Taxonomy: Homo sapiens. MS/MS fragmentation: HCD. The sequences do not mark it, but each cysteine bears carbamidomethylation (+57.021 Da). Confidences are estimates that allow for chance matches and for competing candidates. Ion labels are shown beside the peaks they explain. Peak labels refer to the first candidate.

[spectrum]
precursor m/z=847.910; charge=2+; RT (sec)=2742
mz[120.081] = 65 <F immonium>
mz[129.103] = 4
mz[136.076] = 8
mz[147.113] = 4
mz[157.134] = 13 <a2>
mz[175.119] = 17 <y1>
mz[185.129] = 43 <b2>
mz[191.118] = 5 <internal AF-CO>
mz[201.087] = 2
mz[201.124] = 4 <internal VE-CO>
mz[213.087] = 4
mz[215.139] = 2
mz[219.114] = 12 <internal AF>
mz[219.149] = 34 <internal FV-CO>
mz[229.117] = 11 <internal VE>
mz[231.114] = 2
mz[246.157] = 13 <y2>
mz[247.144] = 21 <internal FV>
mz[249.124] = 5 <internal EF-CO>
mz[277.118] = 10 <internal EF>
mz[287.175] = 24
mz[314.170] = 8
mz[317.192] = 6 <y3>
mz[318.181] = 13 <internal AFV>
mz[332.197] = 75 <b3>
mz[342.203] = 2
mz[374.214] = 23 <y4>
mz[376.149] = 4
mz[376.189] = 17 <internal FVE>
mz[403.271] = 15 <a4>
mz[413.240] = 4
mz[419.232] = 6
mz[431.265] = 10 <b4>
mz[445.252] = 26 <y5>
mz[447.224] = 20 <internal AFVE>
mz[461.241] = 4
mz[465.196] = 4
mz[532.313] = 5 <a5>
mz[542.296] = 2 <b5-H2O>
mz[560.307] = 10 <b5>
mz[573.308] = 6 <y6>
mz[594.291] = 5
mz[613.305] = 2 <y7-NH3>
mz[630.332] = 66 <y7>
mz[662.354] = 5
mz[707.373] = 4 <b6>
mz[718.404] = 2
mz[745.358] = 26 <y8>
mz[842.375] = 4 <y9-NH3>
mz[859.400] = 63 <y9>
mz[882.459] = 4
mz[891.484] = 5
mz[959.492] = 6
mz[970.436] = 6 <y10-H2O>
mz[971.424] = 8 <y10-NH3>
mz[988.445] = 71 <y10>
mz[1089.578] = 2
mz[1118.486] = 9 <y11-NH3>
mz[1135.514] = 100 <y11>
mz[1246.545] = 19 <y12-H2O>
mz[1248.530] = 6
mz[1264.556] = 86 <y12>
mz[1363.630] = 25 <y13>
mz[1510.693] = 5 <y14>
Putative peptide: IAFVEFENDGQAGAAR, 99%
Modified residues: none; Chemical formula: C74H111N21O25; Calculated monoisotopic mass: 1693.8060 Da; Share of listed intensity explained: 89%; Species: Homo sapiens